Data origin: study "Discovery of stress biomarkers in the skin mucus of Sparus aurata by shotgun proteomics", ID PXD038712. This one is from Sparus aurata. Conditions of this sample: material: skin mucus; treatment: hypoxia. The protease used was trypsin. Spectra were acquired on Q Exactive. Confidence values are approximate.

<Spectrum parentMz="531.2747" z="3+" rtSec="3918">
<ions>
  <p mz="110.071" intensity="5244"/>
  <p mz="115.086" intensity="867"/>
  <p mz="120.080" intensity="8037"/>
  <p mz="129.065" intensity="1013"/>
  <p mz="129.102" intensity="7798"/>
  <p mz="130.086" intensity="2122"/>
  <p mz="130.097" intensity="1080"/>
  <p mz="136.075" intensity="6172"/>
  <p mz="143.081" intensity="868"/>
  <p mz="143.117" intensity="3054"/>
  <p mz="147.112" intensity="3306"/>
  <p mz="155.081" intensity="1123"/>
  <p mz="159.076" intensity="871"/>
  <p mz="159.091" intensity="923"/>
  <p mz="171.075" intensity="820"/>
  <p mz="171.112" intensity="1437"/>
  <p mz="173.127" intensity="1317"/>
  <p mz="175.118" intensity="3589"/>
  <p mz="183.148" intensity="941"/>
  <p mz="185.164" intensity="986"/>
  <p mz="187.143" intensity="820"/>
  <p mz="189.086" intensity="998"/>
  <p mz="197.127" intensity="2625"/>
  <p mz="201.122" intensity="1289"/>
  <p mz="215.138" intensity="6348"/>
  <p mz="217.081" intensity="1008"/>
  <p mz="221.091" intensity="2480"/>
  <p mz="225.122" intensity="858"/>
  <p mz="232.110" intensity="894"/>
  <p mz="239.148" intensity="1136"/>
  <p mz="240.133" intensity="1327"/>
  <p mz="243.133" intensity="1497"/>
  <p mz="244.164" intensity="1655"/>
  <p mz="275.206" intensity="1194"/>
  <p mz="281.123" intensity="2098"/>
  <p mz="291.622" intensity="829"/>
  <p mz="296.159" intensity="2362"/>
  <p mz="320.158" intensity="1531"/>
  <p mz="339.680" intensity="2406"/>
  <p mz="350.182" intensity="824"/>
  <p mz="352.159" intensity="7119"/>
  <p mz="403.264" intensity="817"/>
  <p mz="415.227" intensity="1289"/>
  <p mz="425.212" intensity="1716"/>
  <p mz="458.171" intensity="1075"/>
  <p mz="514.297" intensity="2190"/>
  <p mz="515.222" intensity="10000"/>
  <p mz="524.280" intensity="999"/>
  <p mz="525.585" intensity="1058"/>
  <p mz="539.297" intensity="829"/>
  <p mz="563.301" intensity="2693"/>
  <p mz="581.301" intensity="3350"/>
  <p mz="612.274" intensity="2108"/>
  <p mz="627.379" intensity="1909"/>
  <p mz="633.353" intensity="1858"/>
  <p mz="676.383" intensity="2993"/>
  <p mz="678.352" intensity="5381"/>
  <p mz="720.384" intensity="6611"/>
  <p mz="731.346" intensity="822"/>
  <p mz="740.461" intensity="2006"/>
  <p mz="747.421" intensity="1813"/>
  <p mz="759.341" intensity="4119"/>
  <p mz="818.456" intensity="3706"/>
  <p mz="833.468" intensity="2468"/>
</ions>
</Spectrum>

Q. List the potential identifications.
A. [+42.0106]-THAYPFLSTEQKK (prob. 0.99)

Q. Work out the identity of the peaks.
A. 110.071 (H immonium), 120.080 (F immonium), 129.102 (y1-H2O), 130.086 (y1-NH3), 136.075 (Y immonium), 147.112 (y1), 171.075 (ST-H2O internal), 173.127 (LS-CO internal), 189.086 (ST internal), 201.122 (LS internal), 275.206 (y2), 281.123 (b2), 352.159 (b3), 403.264 (y3), 514.297 (y4-H2O), 515.222 (b4), 539.297 (y9²⁺), 612.274 (b5), 633.353 (y5), 720.384 (y6), 731.346 (a6), 759.341 (b6), 833.468 (y7)
Probably mixed in: EIAALSDTIK (2+), giving 243.133 (b2), 563.301 (y5), 676.383 (y6), 747.421 (y7), 818.456 (y8)